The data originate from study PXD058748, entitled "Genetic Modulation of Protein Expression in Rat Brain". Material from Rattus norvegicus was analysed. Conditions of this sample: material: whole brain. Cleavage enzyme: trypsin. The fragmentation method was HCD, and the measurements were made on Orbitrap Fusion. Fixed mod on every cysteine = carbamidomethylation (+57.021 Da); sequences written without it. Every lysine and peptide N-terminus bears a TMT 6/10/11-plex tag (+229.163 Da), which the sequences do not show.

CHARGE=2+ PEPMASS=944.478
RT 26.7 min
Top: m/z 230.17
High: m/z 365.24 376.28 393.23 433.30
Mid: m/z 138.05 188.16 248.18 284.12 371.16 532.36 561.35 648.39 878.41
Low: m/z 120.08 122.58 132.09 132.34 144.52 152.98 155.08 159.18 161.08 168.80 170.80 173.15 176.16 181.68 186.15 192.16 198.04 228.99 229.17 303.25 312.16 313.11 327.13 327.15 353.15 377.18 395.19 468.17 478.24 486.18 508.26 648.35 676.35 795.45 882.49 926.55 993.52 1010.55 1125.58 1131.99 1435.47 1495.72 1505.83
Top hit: YPGESDQSFSGQK
How sure: confident
Modified residues: only the fixed ones; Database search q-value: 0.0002; Order taken from the database: P2-E4, G11-Q12
Peak labels:
120.08  imm. F
230.17  intact tag
284.12  internal PGE
365.24  a1
371.16  internal PGES
376.28  y1
393.23  b1
486.18  internal PGESD
561.35  y3
648.35  a4
648.39  y4
676.35  b4
795.45  y5
878.41  b6
882.49  y6
993.52  y7-NH3
1010.55  y7
1125.58  y8
1495.72  y12